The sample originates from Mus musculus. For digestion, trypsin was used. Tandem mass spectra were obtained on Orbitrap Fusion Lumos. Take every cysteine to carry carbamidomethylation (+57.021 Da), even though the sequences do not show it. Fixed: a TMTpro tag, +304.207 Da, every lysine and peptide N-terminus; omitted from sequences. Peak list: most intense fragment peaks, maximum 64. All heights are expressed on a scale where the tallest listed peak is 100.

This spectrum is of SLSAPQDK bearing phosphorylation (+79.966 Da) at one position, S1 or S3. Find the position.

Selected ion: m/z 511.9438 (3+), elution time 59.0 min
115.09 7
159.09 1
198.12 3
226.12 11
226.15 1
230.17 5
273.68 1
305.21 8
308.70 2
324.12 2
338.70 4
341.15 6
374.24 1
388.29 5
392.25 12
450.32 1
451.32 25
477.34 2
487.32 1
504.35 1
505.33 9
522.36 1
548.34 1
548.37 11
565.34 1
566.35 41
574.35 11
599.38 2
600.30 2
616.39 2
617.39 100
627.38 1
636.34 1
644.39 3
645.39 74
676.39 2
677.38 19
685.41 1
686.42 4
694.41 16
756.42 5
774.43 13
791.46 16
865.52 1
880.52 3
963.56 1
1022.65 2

The site that agrees with b1 at 392.25 and b2 at 505.33 is S3 and not S1. Site: S3. Peptide: SLS(+79.97)APQDK.

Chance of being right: 99%
Peaks accounted for:
645.39 → b4-98
566.35 → y2
451.32 → y1
677.38 → y3-17
694.41 → y3
791.46 → y4
774.43 → y4-17
392.25 → b1
574.35 → b3-98
226.12 → internal PQ
505.33 → b2
305.21 → tag ion
341.15 → internal PQD
338.70 → y3-18^2
198.12 → internal PQ-28
676.39 → y3-18
477.34 → a2
487.32 → b2-18
548.34 → y2-18